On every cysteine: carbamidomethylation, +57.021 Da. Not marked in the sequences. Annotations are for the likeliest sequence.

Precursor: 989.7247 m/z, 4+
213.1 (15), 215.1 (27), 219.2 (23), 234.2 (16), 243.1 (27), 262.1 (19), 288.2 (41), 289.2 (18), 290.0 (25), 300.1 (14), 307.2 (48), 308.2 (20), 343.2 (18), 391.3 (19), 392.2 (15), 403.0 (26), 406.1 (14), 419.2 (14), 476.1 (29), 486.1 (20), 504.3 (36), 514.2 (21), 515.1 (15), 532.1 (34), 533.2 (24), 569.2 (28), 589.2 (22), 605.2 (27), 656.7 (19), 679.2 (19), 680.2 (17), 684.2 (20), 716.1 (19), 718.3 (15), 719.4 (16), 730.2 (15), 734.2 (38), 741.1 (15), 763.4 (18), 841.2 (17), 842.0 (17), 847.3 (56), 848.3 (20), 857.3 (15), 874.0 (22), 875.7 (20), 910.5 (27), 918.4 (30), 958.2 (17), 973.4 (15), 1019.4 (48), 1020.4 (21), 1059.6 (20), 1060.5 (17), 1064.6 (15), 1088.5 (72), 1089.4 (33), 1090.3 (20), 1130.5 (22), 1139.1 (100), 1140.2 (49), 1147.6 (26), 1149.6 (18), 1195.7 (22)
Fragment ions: y2 = 307.2; y3 = 406.1; y4 = 569.2; y5 = 684.2; y7 = 910.5; y18²⁺ = 1059.6; y19²⁺ = 1088.5; b3 = 288.2; b4 = 419.2; b5 = 532.1; b6 = 679.2; b10 = 1064.6; y2-NH3 = 290.0; b5-H2O = 514.2
Suggested sequence: TADMLFDNGVLTCEITGGEIFVHPNANEILDYVCK (90%)
Formula: C173H267N43O57S3; Calculated monoisotopic mass: 3954.8478 Da; Error: +5.5 ppm; Matched intensity: 25%; Backbone bonds with an ion: 12 of 34; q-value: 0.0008; Source protein: Antilisterial bacteriocin subtilosin biosynthesis protein AlbA (albA, P71011); Species: Bacillus subtilis; Measured neutral mass: 3954.870 Da; Residues whose order the peaks leave open: T1-D3, D7-V10, L11-T16, G18-E28, C34-K35

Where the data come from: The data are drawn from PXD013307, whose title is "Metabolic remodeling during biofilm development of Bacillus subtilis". The material is from Bacillus subtilis subsp. subtilis NCIB 3610 = ATCC 6051 = DSM 10. Experimental condition: strain: NCIB 3610; material: pellicle biofilm cells; time: 32 h. Protein cleavage by trypsin. The method of fragmentation was HCD. MS2 resolution: low (0.5 m/z tolerance).